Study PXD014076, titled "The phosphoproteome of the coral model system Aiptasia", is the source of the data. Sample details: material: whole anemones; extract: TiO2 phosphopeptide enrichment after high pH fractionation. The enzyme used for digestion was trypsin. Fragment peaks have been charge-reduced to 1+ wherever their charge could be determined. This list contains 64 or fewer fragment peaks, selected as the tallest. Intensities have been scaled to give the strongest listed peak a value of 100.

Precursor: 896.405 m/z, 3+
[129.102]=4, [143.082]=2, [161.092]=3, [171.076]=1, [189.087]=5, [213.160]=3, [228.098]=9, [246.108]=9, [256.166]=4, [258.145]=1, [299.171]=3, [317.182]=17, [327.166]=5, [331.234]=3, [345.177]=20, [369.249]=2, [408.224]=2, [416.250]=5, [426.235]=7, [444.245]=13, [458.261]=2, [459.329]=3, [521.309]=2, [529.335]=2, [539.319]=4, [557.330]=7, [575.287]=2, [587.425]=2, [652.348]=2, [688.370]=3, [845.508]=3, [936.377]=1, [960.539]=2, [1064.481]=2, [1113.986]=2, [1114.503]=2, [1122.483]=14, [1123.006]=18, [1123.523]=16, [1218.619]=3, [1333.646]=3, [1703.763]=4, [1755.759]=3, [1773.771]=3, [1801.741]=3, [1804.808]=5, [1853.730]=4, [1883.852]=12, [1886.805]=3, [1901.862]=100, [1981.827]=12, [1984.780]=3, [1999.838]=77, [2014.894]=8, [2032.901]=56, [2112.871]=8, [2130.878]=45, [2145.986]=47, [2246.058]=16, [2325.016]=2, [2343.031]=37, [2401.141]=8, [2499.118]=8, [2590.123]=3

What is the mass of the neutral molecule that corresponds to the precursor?
2686.193 Da, where the mass equals 3 times (m/z − 1.00728).

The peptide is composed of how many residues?
A total of 24 residues.

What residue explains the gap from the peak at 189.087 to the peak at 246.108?
They sit 57.021 apart, and that matches glycine (G) (residue mass 57.021).

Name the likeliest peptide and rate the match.
STGVVIMPTGES(+79.97)DDEEDEEKKALK (confidence 0.98)

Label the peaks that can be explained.
129.102 is y1-H2O, 161.092 is a2, 171.076 is b2-H2O, 189.087 is b2, 213.160 is internal-VI, 228.098 is b3-H2O, 246.108 is b3, 256.166 is internal-GVV, 258.145 is internal-EK, 317.182 is a4, 327.166 is b4-H2O, 331.234 is y3, 345.177 is b4, 369.249 is internal-GVVI, 416.250 is a5, 426.235 is b5-H2O, 444.245 is b5, 459.329 is y4, 529.335 is a6, 539.319 is b6-H2O, 557.330 is b6, 587.425 is y5, 688.370 is b7, 845.508 is y7, 960.539 is y8, 1122.483 is y19²⁺, 1218.619 is y10, 1333.646 is y11, 1703.763 is y15-H3PO4, 1801.741 is y15, 1804.808 is y16-H3PO4, 1901.862 is y17-H3PO4, 1981.827 is y17-H2O, 1999.838 is y17, 2032.901 is y18-H3PO4, 2112.871 is y18-H2O, 2130.878 is y18, 2145.986 is y19-H3PO4, 2325.016 is y20-H2O, 2343.031 is y20, 2401.141 is y22-H3PO4, 2499.118 is y22

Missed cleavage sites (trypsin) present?
2 in total, after K20 and K21.